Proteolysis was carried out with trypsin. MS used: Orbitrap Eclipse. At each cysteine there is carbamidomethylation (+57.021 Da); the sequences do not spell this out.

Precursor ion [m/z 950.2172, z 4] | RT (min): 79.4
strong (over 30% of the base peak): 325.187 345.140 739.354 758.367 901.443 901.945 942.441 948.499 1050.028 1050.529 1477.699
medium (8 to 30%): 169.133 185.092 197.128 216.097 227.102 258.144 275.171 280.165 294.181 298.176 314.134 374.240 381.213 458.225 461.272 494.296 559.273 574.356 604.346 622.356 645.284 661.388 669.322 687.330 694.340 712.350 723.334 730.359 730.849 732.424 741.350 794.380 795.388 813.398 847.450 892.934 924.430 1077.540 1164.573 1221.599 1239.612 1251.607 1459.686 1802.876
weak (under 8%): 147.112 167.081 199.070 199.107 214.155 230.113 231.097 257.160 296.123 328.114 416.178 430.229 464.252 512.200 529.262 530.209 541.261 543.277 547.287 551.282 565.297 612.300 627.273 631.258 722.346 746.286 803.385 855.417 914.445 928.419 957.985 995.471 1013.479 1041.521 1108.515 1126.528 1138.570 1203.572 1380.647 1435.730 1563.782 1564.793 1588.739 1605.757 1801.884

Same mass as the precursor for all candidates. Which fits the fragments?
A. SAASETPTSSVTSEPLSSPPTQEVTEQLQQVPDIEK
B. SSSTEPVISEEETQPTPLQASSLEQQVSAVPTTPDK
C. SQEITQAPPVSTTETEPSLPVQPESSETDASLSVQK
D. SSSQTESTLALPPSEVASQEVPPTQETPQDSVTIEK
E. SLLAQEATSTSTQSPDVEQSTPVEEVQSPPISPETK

Candidate C, SQEITQAPPVSTTETEPSLPVQPESSETDASLSVQK. Per candidate, the matched b and y ions number 2 for A, 1 for B, 30 for C, 1 for D and 2 for E.

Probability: 0.99
Labelled peaks: 147.11 (y1), 167.08 (internal-PS-H2O), 169.13 (internal-PV-CO), 185.09 (internal-PS), 197.13 (internal-PV), 199.07 (b2-NH3), 199.11 (internal-EP-CO), 216.10 (b2), 227.10 (internal-EP), 230.11 (internal-TQ), 231.10 (internal-TE), 257.16 (y2-H2O), 258.14 (y2-NH3), 275.17 (y2), 280.17 (internal-PSL-H2O), 294.18 (internal-PPV), 296.12 (internal-EPS-H2O), 298.18 (internal-PSL), 314.13 (internal-EPS), 325.19 (internal-PVQ), 328.11 (b3-NH3), 345.14 (b3), 374.24 (y3), 381.21 (internal-PPVS), 430.23 (a4), 458.23 (b4), 461.27 (y4), 494.30 (internal-PSLPV), 530.21 (internal-PESSE), 541.26 (b5-H2O), 551.28 (internal-PVQPE), 559.27 (b5), 574.36 (y5), 622.36 (internal-PSLPVQ), 631.26 (internal-PESSET), 661.39 (y6), 669.32 (b6-H2O), 687.33 (b6), 732.42 (y7), 739.35 (y14++), 758.37 (b7), 794.38 (y15-H2O++), 803.39 (y15++), 847.45 (y8), 855.42 (b8), 892.93 (y17-NH3++), 901.44 (y17++), 901.95 (y17++ iso1), 948.50 (y9), 957.99 (y18++), 1041.52 (y20-NH3++), 1050.03 (y20++), 1050.53 (y20++ iso1), 1077.54 (y10), 1138.57 (b11), 1164.57 (y11), 1221.60 (b12-H2O), 1239.61 (b12), 1251.61 (y12), 1380.65 (y13), 1459.69 (y14-H2O), 1477.70 (y14), 1588.74 (y15-NH3), 1605.76 (y15), 1801.88 (y17), 1802.88 (y17 iso1)